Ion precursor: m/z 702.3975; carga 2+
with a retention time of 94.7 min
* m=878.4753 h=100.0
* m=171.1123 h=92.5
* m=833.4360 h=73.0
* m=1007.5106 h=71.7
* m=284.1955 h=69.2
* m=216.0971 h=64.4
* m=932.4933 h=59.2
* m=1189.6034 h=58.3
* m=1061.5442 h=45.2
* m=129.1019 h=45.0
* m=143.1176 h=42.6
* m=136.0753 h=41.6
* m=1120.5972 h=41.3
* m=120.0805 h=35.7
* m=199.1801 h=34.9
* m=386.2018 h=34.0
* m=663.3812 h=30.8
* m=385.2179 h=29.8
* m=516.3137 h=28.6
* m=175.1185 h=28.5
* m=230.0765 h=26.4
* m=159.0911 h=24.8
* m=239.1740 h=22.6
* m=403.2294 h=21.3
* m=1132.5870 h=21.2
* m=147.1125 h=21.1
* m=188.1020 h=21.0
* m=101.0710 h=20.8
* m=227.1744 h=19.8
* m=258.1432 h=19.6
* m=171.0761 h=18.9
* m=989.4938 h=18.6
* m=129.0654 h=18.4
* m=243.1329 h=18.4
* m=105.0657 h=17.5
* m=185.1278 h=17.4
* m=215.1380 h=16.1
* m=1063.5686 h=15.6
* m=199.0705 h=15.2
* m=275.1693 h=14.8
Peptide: VALLESQFLQQK - very high, 99%
Elemental formula: C64H106N16O19; Theoretical neutral mass: 1402.7820 Da; Precursor mass error: -1.1 ppm; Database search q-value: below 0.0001; Protein match: SLK (MEDL_49682, A0A8S3U181); Taxon: Mytilus edulis
Annotation:
- 101.07: imm. Q
- 120.08: imm. F
- 129.10: y1-H2O
- 143.12: a2
- 147.11: y1
- 171.11: b2
- 185.13: internal-AL
- 188.10: internal-SQ-CO
- 199.18: internal-LL-CO
- 215.14: internal-LE-CO
- 216.10: internal-SQ
- 227.17: internal-LL
- 243.13: internal-LE
- 258.14: y2-NH3
- 275.17: y2
- 284.20: b3
- 385.22: y3-H2O
- 386.20: y3-NH3
- 403.23: y3
- 516.31: y4
- 663.38: y5
- 878.48: y7
- 989.49: y8-H2O
- 1007.51: y8
- 1120.60: y9

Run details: Taxonomy: Mytilus edulis. The sample: material: digestive gland mitochondria; extract: phosphoprotein enrichment; treatment: normoxic control. The digesting enzyme was trypsin. MS/MS acquired on Q Exactive.